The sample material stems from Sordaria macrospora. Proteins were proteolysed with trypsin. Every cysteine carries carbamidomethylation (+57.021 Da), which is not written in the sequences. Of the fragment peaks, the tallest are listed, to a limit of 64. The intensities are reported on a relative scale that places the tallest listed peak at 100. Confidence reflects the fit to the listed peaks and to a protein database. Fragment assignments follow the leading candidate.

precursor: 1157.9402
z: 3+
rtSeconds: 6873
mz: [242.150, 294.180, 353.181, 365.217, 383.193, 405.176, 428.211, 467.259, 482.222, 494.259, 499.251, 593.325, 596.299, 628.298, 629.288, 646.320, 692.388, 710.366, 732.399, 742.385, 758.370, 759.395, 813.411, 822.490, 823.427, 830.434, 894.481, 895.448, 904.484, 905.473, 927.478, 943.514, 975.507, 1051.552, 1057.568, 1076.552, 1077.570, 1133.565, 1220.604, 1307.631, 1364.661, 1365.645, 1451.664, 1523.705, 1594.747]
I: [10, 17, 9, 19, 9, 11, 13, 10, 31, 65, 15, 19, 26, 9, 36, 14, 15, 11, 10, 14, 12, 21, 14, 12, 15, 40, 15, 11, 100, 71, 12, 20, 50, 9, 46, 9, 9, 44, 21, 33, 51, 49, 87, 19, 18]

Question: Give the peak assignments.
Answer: 904.484 -> y8; 1451.664 -> y15; 494.259 -> y4; 1364.661 -> y14; 975.507 -> y9; 1057.568 -> b9; 1133.565 -> y11; 830.434 -> b7; 629.288 -> b5-NH3; 1307.631 -> y13; 482.222 -> b4-NH3; 596.299 -> internal-PALANE; 759.395 -> b6; 1220.604 -> y12; 943.514 -> b8; 593.325 -> y5; 365.217 -> y3; 294.180 -> y2; 692.388 -> y6; 499.251 -> b4; 742.385 -> b6-NH3; 646.320 -> b5; 813.411 -> b7-NH3; 428.211 -> internal-LANE; 405.176 -> internal-QEF; 242.150 -> b2; 467.259 -> internal-PALAN; 353.181 -> b3-NH3; 1076.552 -> y10; 383.193 -> internal-APDV; 628.298 -> b5-H2O

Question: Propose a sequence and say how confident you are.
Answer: QIQEFIALNPALANELLAASGSSGTAPDVVEAFK
Confidence in the match: 99%

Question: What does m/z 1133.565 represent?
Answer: That peak, m/z 1133.565, is y11: the last 11 residues (GTAPDVVEAFK), charge 1+.